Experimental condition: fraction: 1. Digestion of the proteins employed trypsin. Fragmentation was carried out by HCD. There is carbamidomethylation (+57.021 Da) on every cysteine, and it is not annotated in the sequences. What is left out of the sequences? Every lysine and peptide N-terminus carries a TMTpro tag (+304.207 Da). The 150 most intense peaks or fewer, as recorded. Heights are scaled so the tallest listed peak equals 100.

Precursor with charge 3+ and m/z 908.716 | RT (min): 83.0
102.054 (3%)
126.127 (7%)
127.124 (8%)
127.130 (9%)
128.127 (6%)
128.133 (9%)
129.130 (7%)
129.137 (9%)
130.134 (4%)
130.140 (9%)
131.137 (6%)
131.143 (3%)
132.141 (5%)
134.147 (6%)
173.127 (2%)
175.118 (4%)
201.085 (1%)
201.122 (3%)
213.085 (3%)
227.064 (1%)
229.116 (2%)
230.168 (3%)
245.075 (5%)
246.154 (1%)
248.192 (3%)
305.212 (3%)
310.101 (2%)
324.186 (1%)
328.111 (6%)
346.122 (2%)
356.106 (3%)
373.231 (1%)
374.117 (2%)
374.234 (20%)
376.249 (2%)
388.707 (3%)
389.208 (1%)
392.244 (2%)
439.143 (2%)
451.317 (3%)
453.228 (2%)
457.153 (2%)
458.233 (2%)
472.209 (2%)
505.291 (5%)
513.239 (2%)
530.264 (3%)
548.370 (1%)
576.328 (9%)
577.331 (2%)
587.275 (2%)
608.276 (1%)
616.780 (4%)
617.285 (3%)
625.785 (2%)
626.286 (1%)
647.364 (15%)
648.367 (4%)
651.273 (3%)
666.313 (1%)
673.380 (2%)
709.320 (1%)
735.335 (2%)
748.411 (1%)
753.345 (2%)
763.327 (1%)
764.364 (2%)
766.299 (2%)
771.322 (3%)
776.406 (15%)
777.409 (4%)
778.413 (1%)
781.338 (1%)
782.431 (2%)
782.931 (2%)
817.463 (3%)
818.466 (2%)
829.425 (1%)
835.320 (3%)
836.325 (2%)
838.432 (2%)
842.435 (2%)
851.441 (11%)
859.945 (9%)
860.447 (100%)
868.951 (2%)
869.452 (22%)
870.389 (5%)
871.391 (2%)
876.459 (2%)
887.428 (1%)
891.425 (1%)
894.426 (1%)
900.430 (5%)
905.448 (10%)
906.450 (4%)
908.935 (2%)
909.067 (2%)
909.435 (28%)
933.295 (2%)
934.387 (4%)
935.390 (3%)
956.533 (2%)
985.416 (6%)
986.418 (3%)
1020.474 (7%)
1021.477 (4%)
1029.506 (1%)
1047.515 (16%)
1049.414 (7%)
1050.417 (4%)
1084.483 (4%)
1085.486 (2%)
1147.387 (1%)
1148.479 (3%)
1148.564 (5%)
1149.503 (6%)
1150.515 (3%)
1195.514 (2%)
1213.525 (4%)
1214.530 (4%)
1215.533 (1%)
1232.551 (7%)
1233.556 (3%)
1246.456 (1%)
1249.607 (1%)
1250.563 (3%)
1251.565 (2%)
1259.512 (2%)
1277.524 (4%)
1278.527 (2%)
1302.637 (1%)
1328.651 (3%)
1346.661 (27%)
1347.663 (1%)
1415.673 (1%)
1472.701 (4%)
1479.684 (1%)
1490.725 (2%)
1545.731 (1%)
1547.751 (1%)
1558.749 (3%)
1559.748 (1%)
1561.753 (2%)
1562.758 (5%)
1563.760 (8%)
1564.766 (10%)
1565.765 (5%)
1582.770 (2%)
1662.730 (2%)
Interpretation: AEAAEEDETVEVDVS[Phospho]DEEM[Oxidation]AR (99%)
Formula: C100[13C]7H172N25[15N]2O51PS
Calculated monoisotopic mass: 2723.1329 Da
Cleavages seen: 15 of 20
Precursor neutral mass: 2723.126 Da
Peak annotations:
102.054,imm. E
126.127,tag reporter
127.124,tag reporter
127.130,tag reporter
128.127,tag reporter
128.133,tag reporter
129.130,tag reporter
129.137,tag reporter
130.134,tag reporter
130.140,tag reporter
131.137,tag reporter
131.143,tag reporter
132.141,tag reporter
134.147,tag reporter
175.118,y1
246.154,y2
305.212,intact tag
328.111,internal-DET-H2O
346.122,internal-DET
356.106,internal-EED-H2O
374.117,internal-EED
376.249,b1
458.233,y4-CH4SO
505.291,b2
576.328,b3
577.331,b3 13C
587.275,y5-CH4SO
647.364,b4
648.367,b4 13C
651.273,y5
748.411,a5
766.299,y6
776.406,b5
777.409,b5 13C
778.413,b5 13C2
835.320,y7-H3PO4
836.325,y7-H3PO4 13C
905.448,b6
906.450,b6 13C
933.295,y7
934.387,y8-H3PO4
935.390,y8-H3PO4 13C
1020.474,b7
1021.477,b7 13C
1049.414,y9-H3PO4
1050.417,y9-H3PO4 13C
1147.387,y9
1148.479,y10-H3PO4
1232.551,b9-H2O
1233.556,b9-H2O 13C
1246.456,y10
1250.563,b9
1251.565,b9 13C
1277.524,y11-H3PO4
1278.527,y11-H3PO4 13C